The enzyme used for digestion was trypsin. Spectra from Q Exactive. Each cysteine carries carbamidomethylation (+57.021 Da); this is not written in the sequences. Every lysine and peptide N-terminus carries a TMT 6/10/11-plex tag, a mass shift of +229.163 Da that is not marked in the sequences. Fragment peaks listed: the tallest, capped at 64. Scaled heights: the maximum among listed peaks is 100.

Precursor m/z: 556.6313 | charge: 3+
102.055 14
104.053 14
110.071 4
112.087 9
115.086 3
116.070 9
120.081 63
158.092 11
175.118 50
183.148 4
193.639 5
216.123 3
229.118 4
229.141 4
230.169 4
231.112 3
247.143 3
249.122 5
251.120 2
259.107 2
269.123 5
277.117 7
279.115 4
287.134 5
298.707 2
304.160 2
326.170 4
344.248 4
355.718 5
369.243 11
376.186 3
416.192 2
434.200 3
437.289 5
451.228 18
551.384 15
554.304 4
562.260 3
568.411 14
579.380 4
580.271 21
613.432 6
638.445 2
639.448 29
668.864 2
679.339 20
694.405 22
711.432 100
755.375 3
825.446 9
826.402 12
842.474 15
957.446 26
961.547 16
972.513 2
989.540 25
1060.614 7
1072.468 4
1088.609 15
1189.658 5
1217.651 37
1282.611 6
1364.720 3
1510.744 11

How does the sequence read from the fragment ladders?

The precursor ion at m/z 556.6313 carries charge 3+, so its neutral mass is 1666.872 Da.

y fragments, read from the C-terminus, starting with one water and one proton (19.018):
y1 175.118: +156.100 = R
y2 304.160: +129.042 = E
y3 451.228: +147.068 = F
y4 580.271: +129.043 = E
y5 679.339: +99.068 = V
y6 826.402: +147.063 = F
y7 957.446: +131.044 = M
y8 1072.468: +115.022 = D
y10 1282.611: +210.143 = a gap consistent with L/I + P
Spacing between the final y ion and MH+: 385.27 = R with the terminal +229.16

In the b series, reading runs from the N-terminus and begins at a proton (1.007):
b? 711.432: +710.425 = an open gap
b? 842.474: +131.042 = M
b? 989.540: +147.066 = F
b? 1088.609: +99.069 = V
b? 1217.651: +129.042 = E
b? 1364.720: +147.069 = F
Delta (MH+ - H2O - last b): 285.15 = a gap consistent with E + R, or V + W

What the steps support is R<210.143>DMFVEFER; they leave the rest open.

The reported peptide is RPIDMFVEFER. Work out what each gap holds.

The gap of 210.143 is PI, calculated 210.137.
Peptide mass: 1666.870 Da (calculated).

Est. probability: 0.99
Identified fragments: 175.118 = y1, 304.160 = y2, 451.228 = y3, 580.271 = y4, 679.339 = y5, 826.402 = y6, 957.446 = y7, 1072.468 = y8, 1282.611 = y10, 193.639 = b1(2+), 298.707 = b3(2+), 711.432 = b4, 842.474 = b5, 989.540 = b6, 1088.609 = b7, 1217.651 = b8, 1364.720 = b9, 158.092 = y1-NH3, 287.134 = y2-NH3, 434.200 = y3-NH3, 562.260 = y4-H2O, 579.380 = b3-NH3, 694.405 = b4-NH3, 825.446 = b5-NH3, 972.513 = b6-NH3, 568.411 = a3, 961.547 = a6, 1060.614 = a7, 1189.658 = a8, 229.118 = int ID, 247.143 = int FV, 249.122 = int EF-CO, 251.120 = int MF-CO, 259.107 = int EF-H2O, 277.117 = int EF, 279.115 = int MF, 326.170 = int PID, 376.186 = int FVE, 102.055 = immonium E, 104.053 = immonium M, 112.087 = immonium R-NH3, 120.081 = immonium F, 230.169 = cleaved tag